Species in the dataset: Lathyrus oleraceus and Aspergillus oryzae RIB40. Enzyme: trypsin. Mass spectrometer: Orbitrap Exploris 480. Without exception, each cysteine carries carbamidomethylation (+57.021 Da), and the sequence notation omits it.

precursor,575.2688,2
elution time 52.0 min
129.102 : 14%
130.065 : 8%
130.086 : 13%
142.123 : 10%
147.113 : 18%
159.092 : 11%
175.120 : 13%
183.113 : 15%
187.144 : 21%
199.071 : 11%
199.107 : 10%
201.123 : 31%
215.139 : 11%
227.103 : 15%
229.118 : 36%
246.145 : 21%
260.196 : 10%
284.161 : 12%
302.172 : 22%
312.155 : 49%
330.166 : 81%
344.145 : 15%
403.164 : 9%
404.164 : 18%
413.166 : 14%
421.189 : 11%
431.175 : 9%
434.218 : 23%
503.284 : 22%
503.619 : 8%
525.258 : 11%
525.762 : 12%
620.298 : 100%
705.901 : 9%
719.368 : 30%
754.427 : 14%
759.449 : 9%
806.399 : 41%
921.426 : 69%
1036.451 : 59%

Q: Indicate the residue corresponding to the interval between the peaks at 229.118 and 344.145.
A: The gap amounts to 115.027; the matching residue is aspartate (D) at residue mass 115.027.

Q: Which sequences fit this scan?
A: LDDSVWCVR
How sure: 99%

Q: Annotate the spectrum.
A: 159.09 imm W | 175.12 y1 | 201.12 a2 | 229.12 b2 | 344.15 b3 | 413.17 b4-H2O | 431.18 b4 | 434.22 y3 | 620.30 y4 | 719.37 y5 | 806.40 y6 | 921.43 y7 | 1036.45 y8

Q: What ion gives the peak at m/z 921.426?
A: m/z: 921.426 | Ion: y7 | Description: the last 7 residues (DSVWCVR), charge 1+

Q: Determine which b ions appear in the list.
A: b2, b3 and b4.

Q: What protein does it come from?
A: DNA, SC012 (AO090012000254, Q2UDA3, Aspergillus oryzae), residues 256 to 264.

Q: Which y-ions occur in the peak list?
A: y1, y3, y4, y5, y6, y7 and y8.